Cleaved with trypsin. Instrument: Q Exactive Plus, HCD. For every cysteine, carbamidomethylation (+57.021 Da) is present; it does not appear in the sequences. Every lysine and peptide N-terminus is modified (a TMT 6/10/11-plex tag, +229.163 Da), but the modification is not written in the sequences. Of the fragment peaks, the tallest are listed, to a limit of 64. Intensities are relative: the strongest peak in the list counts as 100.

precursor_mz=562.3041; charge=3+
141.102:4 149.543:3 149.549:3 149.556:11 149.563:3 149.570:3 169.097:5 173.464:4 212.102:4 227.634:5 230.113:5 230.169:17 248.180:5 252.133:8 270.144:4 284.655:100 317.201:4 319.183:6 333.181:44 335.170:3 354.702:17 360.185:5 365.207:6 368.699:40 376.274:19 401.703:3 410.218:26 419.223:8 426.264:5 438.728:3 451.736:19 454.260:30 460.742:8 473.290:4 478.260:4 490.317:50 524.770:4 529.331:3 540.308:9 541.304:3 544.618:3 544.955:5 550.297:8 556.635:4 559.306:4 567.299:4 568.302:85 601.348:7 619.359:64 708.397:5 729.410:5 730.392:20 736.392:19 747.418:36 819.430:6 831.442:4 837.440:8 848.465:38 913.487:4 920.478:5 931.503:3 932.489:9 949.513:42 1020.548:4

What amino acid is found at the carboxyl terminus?
That is lysine (K).

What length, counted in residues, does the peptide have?
Number of residues: 11.

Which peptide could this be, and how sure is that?
  SHNPATTQENK: 99%

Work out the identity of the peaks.
int. PA-CO	141.10
int. PA	169.10
int. NP	212.10
b2(2+)	227.63
int. TQ	230.11
whole tag	230.17
int. PAT-H2O	252.13
int. PAT	270.14
b3(2+)	284.66
b1	317.20
b4(2+)	333.18
b5-NH3(2+)	360.19
y4-H2O(2+)	365.21
b5(2+)	368.70
y1	376.27
b6-H2O(2+)	410.22
b6(2+)	419.22
a2	426.26
b2	454.26
b7-H2O(2+)	460.74
y2-NH3	473.29
y2	490.32
b8-H2O(2+)	524.77
a3	540.31
b3-H2O	550.30
y8(2+)	559.31
b3	568.30
y3-H2O	601.35
y3	619.36
a5	708.40
y4-H2O	729.41
y4-NH3	730.39
b5	736.39
y4	747.42
b6-H2O	819.43
y5-NH3	831.44
b6	837.44
y5	848.47
b7-H2O	920.48
y6-H2O	931.50
y6-NH3	932.49
y6	949.51
y7	1020.55

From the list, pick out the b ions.
b1, b2, b3, b4, b5 and b6.

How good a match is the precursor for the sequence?
The theoretical value, m/z 562.3055, yields a relative error of -2.4 ppm.

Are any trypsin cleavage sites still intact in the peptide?
There are none.